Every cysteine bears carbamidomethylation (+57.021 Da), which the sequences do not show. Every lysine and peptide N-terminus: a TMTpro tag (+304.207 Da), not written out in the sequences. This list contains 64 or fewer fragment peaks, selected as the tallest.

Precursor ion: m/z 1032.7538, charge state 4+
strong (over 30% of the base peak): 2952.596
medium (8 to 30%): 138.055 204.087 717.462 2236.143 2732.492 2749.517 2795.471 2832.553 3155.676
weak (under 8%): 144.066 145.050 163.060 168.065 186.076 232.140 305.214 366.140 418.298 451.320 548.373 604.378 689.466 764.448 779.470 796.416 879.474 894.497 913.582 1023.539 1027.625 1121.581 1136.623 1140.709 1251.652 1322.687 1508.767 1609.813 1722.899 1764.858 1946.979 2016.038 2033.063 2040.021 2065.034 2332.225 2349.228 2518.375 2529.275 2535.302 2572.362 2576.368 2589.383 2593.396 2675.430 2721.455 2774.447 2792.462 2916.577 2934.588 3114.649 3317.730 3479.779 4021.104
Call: LWLPVN(HexNAc2Hex6)LTWADLEDKDGR [probable, 90%]
Modified residues: an N-glycan of composition HexNAc2Hex6 on N6 | Molecular formula: C166[13C]14H285N29[15N]4O75 | Calculated mass: 4126.9853 Da | Error: +0.2 ppm | Intensity explained: 70% | Bond coverage: 14 of 17 | From protein: Ceramide synthase 2 (Cers2, Q3T1K1) | Taxon: Rattus norvegicus | Observed mass: 4126.986 Da | Order not fixed by the main ion series: P4-V5, K15-D16, G17-R18
Peaks accounted for: y2 (232.140) | y4 (779.470) | y5 (894.497) | y6 (1023.539) | y7 (1136.623) | y8 (1251.652) | y9 (1322.687) | y10 (1508.767) | y11 (1609.813) | y12 (1722.899) | y15 (2033.063) | y17 (2332.225) | b1 (418.298) | b2 (604.378) | b3 (717.462) | b5 (913.582) | b6 (1027.625) | b7 (1140.709) | b16 (2518.375) | y15-NH3 (2016.038) | a3 (689.466) | HexNAc fragment (138.055) | HexNAc fragment (144.066) | HexNAc-2H2O (168.065) | HexNAc-H2O (186.076) | HexNAc (204.087) | HexHexNAc (366.140) | Y0 (2749.517) | Y1 (2952.596) | Y2 (3155.676) | Y3 (3317.730) | Y4 (3479.779) | intact tag (305.214)

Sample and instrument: The sample comes from Rattus norvegicus. The sample: material: hippocampus; time: aged (70 weeks old at start); tmt mix: ethanol gavage and water gavage rats; fraction: 14. Peptides were generated by digestion with trypsin. Acquired on Q Exactive HF.